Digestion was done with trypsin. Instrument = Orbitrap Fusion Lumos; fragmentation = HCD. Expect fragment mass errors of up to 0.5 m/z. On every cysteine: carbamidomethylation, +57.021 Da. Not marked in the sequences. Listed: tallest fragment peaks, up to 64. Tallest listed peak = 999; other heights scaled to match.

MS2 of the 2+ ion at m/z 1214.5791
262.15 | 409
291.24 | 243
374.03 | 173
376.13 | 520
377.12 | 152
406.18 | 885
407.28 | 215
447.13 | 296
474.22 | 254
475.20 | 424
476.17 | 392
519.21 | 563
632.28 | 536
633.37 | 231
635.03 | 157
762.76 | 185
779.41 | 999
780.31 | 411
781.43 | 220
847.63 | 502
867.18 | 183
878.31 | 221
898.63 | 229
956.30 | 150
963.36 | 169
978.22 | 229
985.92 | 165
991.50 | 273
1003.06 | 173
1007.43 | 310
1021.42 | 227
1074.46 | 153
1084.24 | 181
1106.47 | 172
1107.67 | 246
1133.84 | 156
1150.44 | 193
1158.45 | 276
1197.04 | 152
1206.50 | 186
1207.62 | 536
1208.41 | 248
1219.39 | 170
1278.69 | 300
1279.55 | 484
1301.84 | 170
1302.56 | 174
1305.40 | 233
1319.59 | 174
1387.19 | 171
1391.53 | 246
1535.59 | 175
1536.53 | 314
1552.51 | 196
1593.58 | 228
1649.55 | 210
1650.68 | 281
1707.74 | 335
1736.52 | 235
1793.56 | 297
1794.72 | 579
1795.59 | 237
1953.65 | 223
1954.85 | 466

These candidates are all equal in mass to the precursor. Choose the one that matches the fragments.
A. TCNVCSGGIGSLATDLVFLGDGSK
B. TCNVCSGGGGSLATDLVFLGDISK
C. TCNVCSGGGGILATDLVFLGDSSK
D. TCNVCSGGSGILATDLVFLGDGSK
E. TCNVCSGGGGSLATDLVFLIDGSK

It's E: TCNVCSGGGGSLATDLVFLIDGSK. The b and y ion matches total 12 for A, 19 for B, 10 for C, 12 for D and 21 for E.

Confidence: high
Labelled peaks: b2 (262.15), y3 (291.24), b3 (376.13), b3 iso1 (377.12), y4 (406.18), y4 iso1 (407.28), a4 (447.13), b4 (475.20), y5 (519.21), y6 (632.28), y6 iso1 (633.37), y7 (779.41), y7 iso1 (780.31), y9 (991.50), y22 2+ (1084.24), y10 (1106.47), b12 (1150.44), y11 (1207.62), y12 (1278.69)